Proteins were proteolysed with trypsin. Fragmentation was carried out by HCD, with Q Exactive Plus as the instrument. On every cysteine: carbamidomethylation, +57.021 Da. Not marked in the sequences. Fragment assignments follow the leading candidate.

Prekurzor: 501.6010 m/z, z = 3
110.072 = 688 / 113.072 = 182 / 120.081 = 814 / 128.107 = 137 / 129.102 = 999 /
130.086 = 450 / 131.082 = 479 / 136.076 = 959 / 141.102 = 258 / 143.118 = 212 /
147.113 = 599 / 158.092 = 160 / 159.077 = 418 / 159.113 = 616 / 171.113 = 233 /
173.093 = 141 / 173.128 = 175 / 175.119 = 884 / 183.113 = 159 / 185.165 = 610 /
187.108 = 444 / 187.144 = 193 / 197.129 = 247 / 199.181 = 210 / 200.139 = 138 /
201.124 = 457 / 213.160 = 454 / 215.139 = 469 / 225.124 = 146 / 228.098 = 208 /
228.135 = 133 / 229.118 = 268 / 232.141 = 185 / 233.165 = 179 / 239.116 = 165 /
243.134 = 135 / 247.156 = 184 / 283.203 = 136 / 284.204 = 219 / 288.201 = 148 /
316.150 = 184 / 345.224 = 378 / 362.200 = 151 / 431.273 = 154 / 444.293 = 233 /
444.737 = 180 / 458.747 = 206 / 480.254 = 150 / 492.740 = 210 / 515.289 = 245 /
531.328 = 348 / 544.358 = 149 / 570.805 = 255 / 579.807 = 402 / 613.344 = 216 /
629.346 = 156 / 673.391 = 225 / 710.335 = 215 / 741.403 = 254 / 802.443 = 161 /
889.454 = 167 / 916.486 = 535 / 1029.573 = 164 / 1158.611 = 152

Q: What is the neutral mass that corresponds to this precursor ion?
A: That works out to 1501.781 Da: (m/z − 1.00728) × 3.

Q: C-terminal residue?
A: Arginine, R.

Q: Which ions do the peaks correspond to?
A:
| m/z | ion |
|---|---|
| 175.119 | y1 +R |
| 431.273 | y3 +QK |
| 544.358 | y4 +I |
| 802.443 | y6 +EE |
| 916.486 | y7 +N |
| 458.747 | y7²⁺ |
| 1029.573 | y8 +I |
| 515.289 | y8²⁺ |
| 1158.611 | y9 +E |
| 579.807 | y9²⁺ |
| 629.346 | y10²⁺ +V |
| 159.077 | b2 +AS |
| 158.092 | y1-NH3 |
| 570.805 | y9-H2O²⁺ |
| 228.098 | b3-H2O |
| 131.082 | a2 |
| 316.150 | SVE internal |

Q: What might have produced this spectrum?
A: ASSVEINEEIQKR
Assignment confidence: 99%
Apparently also in the isolation window: ITHQIVDRPGQQTSVIGR/4 at m/z 502.03, with b2 215.139, y2 232.141, y3 345.224, y4 444.293, b4 480.254, y5 531.328